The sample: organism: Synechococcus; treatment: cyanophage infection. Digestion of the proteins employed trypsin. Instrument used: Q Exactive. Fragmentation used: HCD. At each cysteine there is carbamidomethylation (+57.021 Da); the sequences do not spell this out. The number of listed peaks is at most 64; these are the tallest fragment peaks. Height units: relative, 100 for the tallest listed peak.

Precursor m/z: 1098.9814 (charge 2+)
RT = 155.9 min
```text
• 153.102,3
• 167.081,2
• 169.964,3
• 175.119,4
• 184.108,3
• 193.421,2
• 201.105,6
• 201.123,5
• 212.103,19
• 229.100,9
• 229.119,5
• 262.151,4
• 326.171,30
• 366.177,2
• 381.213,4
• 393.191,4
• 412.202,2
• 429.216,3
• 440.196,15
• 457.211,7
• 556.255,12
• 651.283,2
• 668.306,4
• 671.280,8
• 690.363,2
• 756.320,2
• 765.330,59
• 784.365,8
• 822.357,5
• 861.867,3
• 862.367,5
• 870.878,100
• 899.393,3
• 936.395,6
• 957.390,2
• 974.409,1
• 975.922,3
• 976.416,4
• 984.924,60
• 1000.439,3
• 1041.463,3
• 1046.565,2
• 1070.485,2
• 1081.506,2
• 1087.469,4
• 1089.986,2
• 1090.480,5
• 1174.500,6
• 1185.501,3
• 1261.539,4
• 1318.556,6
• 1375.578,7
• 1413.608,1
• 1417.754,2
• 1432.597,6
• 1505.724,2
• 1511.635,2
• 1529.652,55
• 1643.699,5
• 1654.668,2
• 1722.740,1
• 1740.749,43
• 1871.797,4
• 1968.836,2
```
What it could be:
1. DLPMPNPGGGSSSTDIDYMSR | 99%
Error: +0.9 ppm
Cleavages seen: 20 of 20
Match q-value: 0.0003
Observed mass: 2195.948 Da
Order taken from the database: none
Annotation:
```text
• 153.102,3 = ?
• 167.081,2 = ?
• 169.964,3 = ?
• 175.119,4 = y(1)
• 184.108,3 = PN-28 internal
• 193.421,2 = ?
• 201.105,6 = PM-28 internal
• 201.123,5 = a(2)
• 212.103,19 = PN internal
• 229.100,9 = PM internal
• 229.119,5 = b(2)
• 262.151,4 = y(2)
• 326.171,30 = b(3)
• 366.177,2 = PNPG internal
• 381.213,4 = ?
• 393.191,4 = y(3)
• 412.202,2 = ?
• 429.216,3 = a(4)
• 440.196,15 = PMPN internal
• 457.211,7 = b(4)
• 556.255,12 = y(4)
• 651.283,2 = b(6)-17
• 668.306,4 = b(6)
• 671.280,8 = y(5)
• 690.363,2 = ?
• 756.320,2 = y(15)-18(2+)
• 765.330,59 = y(15)(2+)
• 784.365,8 = y(6)
• 822.357,5 = y(16)(2+)
• 861.867,3 = y(17)-18(2+)
• 862.367,5 = y(17)-18(2+) 13C
• 870.878,100 = y(17)(2+)
• 899.393,3 = y(7)
• 936.395,6 = y(18)(2+)
• 957.390,2 = ?
• 974.409,1 = ?
• 975.922,3 = y(19)-18(2+)
• 976.416,4 = y(19)-17(2+)
• 984.924,60 = y(19)(2+)
• 1000.439,3 = y(8)
• 1041.463,3 = y(20)(2+)
• 1046.565,2 = ?
• 1070.485,2 = ?
• 1081.506,2 = ?
• 1087.469,4 = y(9)
• 1089.986,2 = ?
• 1090.480,5 = ?
• 1174.500,6 = y(10)
• 1185.501,3 = ?
• 1261.539,4 = y(11)
• 1318.556,6 = y(12)
• 1375.578,7 = y(13)
• 1413.608,1 = ?
• 1417.754,2 = ?
• 1432.597,6 = y(14)
• 1505.724,2 = ?
• 1511.635,2 = y(15)-18
• 1529.652,55 = y(15)
• 1643.699,5 = y(16)
• 1654.668,2 = ?
• 1722.740,1 = y(17)-18
• 1740.749,43 = y(17)
• 1871.797,4 = y(18)
• 1968.836,2 = y(19)
```